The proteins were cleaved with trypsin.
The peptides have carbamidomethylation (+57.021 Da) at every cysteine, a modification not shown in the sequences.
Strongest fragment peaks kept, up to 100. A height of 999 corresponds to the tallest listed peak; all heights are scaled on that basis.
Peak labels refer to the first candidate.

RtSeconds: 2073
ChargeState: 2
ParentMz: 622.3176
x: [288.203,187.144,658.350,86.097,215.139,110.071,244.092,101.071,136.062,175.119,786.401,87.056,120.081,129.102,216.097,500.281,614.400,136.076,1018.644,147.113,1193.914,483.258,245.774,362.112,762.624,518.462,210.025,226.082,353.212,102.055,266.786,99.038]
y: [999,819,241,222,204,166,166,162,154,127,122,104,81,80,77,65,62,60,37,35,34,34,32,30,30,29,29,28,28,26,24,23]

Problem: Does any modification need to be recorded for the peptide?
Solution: No modifications to list.

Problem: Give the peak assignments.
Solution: 175.119 [y(1)], 288.203 [y(2)], 500.281 [y(4)], 658.350 [y(6)], 786.401 [y(7)], 215.139 [b(2)], 483.258 [y(4)-NH3], 187.144 [a(2)], 216.097 [internal NE-CO], 226.082 [internal NE-H2O], 244.092 [internal NE], 86.097 [Imm-L/I], 87.056 [Imm-N], 101.071 [Imm-Q], 102.055 [Imm-E]

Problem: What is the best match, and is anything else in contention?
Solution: {"TLNEQGTPDIR": "99%"}